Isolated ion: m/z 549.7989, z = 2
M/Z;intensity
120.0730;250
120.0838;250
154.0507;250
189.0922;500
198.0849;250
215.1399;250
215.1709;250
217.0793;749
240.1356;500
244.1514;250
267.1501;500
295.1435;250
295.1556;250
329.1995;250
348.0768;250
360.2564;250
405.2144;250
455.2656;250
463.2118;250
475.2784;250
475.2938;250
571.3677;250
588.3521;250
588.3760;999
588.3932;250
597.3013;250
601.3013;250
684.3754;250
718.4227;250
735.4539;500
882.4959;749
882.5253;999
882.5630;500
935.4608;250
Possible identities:
* SEFFLSQLK 99%
Elemental formula: C52H79N11O15; Calculated monoisotopic mass: 1097.5757 Da; Error: +6.9 ppm; Explained intensity: 33%; Backbone bonds with an ion: 4 of 8; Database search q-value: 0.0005; Neutral mass: 1097.583 Da; Order not shown by the fragments: S1-E2, S6-K9
Matched peaks: y4 (475.2938), y5 (588.3760), y6 (735.4539), y7 (882.4959), b2 (217.0793), y6-17 (718.4227), b8-17 (935.4608), imm F (120.0838)

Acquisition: Sample details: organism: Helicobacter pylori. The proteins had been digested by trypsin.